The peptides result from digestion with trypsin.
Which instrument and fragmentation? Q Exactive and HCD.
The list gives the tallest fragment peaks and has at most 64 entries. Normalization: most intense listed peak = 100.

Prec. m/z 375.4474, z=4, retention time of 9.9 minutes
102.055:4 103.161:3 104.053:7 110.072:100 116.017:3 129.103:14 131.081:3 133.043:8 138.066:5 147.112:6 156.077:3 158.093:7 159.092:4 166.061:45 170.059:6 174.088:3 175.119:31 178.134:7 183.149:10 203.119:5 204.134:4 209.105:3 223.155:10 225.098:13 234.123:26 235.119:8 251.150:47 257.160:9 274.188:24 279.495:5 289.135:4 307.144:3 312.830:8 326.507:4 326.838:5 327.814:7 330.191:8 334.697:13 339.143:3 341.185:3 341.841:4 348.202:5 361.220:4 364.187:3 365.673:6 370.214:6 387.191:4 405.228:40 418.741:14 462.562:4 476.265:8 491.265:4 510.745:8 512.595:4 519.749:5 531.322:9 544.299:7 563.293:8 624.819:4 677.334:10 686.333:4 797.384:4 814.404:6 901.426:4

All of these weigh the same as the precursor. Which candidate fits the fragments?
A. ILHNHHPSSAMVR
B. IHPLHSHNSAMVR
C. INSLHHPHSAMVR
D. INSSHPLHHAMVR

Candidate B.

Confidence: near certain
Peak labels:
Imm-M: 104.053
Imm-H: 110.072
y(1)-NH3: 158.093
y(1): 175.119
y(3)++: 203.119
a(2): 223.155
internal HS: 225.098
internal HP: 235.119
b(2): 251.150
y(2)-NH3: 257.160
y(2): 274.188
b(8)+++: 312.830
b(3)-H2O: 330.191
internal SHN: 339.143
b(9)+++: 341.841
b(3): 348.202
y(3): 405.228
y(12)+++: 462.562
y(4): 476.265
y(9)-H2O++: 510.745
y(9)++: 519.749
y(5): 563.293
y(11)++: 624.819
y(6): 677.334
internal PLHSHN: 686.333
y(7)-NH3: 797.384
y(7): 814.404
y(8): 901.426